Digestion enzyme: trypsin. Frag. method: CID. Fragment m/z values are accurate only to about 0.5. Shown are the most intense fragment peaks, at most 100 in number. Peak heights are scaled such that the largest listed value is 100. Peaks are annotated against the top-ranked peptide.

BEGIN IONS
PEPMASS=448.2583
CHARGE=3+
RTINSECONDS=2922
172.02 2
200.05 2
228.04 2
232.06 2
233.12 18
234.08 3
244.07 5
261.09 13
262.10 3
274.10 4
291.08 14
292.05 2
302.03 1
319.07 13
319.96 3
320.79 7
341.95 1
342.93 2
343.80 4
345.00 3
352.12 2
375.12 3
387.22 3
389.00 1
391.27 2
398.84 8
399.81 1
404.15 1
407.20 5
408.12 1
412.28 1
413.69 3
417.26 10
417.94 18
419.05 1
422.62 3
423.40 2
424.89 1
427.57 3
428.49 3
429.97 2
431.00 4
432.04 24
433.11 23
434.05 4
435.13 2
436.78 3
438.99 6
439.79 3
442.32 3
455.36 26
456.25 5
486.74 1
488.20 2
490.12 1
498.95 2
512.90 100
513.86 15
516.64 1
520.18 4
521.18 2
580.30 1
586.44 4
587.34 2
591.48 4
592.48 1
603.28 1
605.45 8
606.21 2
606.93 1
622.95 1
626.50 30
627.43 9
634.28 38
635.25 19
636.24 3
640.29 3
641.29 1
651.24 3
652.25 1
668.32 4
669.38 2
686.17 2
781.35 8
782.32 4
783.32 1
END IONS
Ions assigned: 274.10 (y2 +VR) | 387.22 (y3 +I) | 640.29 (y6 +PGV) | 320.79 (y6^2+) | 398.84 (y7^2+ +R) | 455.36 (y8^2+ +L) | 512.90 (y9^2+ +D) | 586.44 (y10^2+ +F) | 319.07 (b2 +(cam)-NF) | 417.26 (b3-NH3) | 291.08 (a2) | 641.29 (y6 iso1)
Ranking:
1. (cam)-NFDLRPGVIVR (75%)
Observed mass: 1341.753 Da